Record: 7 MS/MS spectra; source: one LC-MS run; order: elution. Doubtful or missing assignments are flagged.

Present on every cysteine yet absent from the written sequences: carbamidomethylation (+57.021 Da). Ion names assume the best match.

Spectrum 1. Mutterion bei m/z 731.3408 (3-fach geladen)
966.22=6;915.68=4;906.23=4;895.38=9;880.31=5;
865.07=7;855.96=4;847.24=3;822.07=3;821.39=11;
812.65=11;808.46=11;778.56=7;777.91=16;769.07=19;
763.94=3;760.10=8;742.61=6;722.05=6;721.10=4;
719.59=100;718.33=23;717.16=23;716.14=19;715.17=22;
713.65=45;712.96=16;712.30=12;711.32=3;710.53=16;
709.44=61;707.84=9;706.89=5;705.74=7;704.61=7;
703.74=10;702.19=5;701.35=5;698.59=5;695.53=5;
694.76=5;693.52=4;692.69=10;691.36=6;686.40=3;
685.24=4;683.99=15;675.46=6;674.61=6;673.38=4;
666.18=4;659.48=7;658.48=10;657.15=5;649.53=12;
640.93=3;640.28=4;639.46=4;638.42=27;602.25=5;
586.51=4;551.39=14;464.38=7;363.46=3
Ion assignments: 464.38 is y4 | 551.39 is y5 | 638.42 is y6 | 709.44 is y7 | 808.46 is y8 | 895.38 is y9 | 713.65 is y14++ | 649.53 is b13++ | 777.91 is b16++ | 821.39 is b17++ | 683.99 is b14-H2O++ | 769.07 is b16-H2O++ | 812.65 is b17-H2O++ | 639.46 is y6 13C | 710.53 is y7 13C
Suggested sequence: SDSGVHSPITDNSSVASSTTSR (prob. 90%)
Elemental formula: C86H142N28O39
Intensity explained: 39%
Protein's organism: Saccharomyces cerevisiae

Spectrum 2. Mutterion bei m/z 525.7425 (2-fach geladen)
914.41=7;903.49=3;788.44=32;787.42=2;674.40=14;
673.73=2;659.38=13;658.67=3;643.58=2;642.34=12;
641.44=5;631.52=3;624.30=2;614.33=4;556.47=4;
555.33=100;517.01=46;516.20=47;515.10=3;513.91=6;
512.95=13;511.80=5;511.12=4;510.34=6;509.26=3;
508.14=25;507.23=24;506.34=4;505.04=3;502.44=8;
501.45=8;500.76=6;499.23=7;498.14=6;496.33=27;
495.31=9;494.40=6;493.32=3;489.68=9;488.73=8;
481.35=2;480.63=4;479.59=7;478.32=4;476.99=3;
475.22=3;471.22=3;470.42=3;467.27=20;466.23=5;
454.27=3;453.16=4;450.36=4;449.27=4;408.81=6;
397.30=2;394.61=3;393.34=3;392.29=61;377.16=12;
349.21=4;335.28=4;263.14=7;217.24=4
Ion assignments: -
Suggested sequence: unidentified

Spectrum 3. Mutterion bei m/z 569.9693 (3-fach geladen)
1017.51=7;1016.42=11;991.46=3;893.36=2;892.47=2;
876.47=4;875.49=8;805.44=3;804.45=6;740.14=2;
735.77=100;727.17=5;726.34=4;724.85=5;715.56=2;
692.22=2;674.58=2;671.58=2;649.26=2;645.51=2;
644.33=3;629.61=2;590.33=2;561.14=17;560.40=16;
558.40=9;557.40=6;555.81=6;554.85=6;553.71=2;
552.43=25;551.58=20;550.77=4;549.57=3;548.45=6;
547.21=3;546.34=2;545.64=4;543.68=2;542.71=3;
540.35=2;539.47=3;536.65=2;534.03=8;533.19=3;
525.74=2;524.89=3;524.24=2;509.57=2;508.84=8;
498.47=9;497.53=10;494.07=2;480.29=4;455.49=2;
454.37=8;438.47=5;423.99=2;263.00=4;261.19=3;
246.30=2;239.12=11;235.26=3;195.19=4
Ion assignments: 261.19 is y2 | 590.33 is y5 | 1016.42 is y9 | 508.84 is y9++ | 735.77 is y13++ | 239.12 is b2 | 561.14 is b5-H2O | 1017.51 is y9 13C
Suggested sequence: THPDKIPESLSLENK (prob. 90%)
Elemental formula: C74H122N20O26
Intensity explained: 38%
Protein's organism: Saccharomyces cerevisiae

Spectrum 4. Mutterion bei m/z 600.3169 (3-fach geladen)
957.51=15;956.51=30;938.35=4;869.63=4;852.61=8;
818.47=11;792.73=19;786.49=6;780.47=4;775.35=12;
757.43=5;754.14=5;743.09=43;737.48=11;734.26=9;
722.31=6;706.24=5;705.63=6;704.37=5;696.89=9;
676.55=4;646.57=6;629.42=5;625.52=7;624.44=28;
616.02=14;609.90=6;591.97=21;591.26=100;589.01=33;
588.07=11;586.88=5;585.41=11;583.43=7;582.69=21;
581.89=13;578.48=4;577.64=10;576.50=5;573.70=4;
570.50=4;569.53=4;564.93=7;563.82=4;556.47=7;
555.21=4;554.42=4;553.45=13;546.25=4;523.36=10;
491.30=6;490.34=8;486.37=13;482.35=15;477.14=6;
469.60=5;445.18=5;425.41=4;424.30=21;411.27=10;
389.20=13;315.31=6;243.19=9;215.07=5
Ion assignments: 389.20 is y3 | 490.34 is y4 | 589.01 is y5 | 704.37 is y6 | 818.47 is y7 | 523.36 is y10++ | 743.09 is y15++ | 792.73 is y16++ | 315.31 is b3 | 737.48 is b8-NH3 | 482.35 is b11-H2O++ | 696.89 is b15-H2O++
Suggested sequence: NTVPVAATGAVNDVTNQK (prob. 99%)
Elemental formula: C75H127N23O28
Intensity explained: 25%
Protein's organism: Saccharomyces cerevisiae

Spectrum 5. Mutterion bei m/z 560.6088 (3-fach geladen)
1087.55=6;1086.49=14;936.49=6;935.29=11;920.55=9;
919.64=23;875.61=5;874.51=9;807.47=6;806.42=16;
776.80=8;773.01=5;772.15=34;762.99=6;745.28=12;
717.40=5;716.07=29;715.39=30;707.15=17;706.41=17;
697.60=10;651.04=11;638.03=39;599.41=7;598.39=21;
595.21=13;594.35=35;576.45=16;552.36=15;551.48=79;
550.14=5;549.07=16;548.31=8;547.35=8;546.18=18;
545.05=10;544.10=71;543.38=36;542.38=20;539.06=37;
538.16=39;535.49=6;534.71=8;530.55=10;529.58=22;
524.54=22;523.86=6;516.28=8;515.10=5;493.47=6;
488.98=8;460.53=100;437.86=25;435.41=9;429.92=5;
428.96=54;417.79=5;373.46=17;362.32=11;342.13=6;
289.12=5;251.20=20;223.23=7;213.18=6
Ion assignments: 435.41 is y3 | 598.39 is y4 | 745.28 is y5 | 373.46 is y5++ | 874.51 is y6 | 437.86 is y6++ | 1086.49 is y8 | 544.10 is y8++ | 651.04 is y10++ | 715.39 is y11++ | 772.15 is y12++ | 515.10 is y12+++ | 251.20 is b2 | 493.47 is b4 | 806.42 is b7 | 935.29 is b8 | 706.41 is y11-H2O++ | 762.99 is y12-H2O++ | 576.45 is b5-H2O | 223.23 is a2 | 594.35 is b5 or y9++ | 599.41 is y4 13C | 807.47 is b7 13C | 875.61 is y6 13C | 1087.55 is y8 13C
Suggested sequence: HLELTPDEFYCKK (prob. 99%)
Elemental formula: C76H114N18O23S
Intensity explained: 36%
Protein's organism: Saccharomyces cerevisiae

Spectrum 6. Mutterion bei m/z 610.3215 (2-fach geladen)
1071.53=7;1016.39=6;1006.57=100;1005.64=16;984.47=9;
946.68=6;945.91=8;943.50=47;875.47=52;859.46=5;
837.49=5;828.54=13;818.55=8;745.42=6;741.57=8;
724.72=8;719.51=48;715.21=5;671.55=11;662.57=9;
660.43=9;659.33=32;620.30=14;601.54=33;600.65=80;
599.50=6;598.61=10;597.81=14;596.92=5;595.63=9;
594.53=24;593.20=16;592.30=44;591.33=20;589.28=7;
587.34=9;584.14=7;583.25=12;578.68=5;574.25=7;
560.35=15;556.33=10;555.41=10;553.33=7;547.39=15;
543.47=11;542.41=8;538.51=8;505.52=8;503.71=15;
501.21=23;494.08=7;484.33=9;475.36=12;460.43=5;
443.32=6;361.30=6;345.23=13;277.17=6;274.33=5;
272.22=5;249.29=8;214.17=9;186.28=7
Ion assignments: 505.52 is y5 | 620.30 is y6 | 719.51 is y7 | 818.55 is y8 | 875.47 is y9 | 1006.57 is y10 | 503.71 is y10++ | 553.33 is y11++ | 214.17 is b2 | 345.23 is b3 | 501.21 is b5 | 715.21 is b7 | 1016.39 is b10 | 484.33 is b5-NH3 | 583.25 is b6-NH3
Suggested sequence: NVMGVVDSTLGK (prob. 99%)
Elemental formula: C51H90N14O18S
Intensity explained: 34%
Protein's organism: Saccharomyces cerevisiae

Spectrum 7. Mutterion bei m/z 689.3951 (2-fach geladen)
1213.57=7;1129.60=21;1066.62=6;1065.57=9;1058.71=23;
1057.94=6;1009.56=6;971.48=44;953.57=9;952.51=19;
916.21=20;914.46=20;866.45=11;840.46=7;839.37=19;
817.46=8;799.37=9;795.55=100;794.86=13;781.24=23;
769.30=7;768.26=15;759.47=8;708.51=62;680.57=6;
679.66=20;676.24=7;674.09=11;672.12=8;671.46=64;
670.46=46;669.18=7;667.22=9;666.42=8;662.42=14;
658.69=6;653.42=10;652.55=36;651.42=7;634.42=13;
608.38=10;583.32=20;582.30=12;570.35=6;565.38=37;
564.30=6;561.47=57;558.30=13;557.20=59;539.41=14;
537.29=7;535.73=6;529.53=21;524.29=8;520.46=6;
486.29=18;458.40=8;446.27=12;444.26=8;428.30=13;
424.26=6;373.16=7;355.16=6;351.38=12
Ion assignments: -
Suggested sequence: not identified

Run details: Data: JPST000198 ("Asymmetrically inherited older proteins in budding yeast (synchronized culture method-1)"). Organism: Saccharomyces cerevisiae. The sample: material: mother cells; treatment: alpha-factor synchronization; time: one cell cycle after G1 release; fraction: fraction 8. Cleavage enzyme: trypsin. Instrument = LTQ Orbitrap. Fragments were measured at unit resolution, so match them within 0.5 m/z.